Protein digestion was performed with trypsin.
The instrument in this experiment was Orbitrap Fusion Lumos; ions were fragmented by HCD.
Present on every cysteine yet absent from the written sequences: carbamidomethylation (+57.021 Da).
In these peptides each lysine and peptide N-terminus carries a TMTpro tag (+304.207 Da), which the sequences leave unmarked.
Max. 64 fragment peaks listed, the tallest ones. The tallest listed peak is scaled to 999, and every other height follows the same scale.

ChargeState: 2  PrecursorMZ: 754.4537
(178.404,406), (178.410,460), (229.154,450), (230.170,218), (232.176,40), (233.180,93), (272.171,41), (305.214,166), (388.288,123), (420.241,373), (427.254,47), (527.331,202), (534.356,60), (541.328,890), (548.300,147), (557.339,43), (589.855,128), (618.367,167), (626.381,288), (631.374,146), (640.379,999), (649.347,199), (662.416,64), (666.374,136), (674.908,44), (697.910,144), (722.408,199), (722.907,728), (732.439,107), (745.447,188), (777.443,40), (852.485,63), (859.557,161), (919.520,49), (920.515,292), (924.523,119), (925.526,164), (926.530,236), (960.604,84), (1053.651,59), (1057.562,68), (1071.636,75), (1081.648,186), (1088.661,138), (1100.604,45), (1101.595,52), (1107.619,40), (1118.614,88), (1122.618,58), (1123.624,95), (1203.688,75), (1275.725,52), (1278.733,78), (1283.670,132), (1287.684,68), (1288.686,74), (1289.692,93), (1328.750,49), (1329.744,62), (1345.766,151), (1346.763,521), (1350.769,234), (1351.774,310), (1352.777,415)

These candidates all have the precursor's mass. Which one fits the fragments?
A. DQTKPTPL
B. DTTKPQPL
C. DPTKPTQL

Answer: A
How many b and y ions does each candidate match? 12 for A, 4 for B and 2 for C.

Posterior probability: 0.99
Matched peaks: 640.379 [b6++], 541.328 [b4++], 229.154 [y2], 420.241 [b1], 649.347 [b3], 745.447 [p-H2O++], 1081.648 [b4], 305.214 [tag ion], 859.557 [y5], 548.300 [b2], 631.374 [b6-H2O++], 1088.661 [y7], 589.855 [b5++], 960.604 [y6], 1071.636 [y7-NH3], 662.416 [internal-QTK], 1053.651 [a4], 427.254 [y4]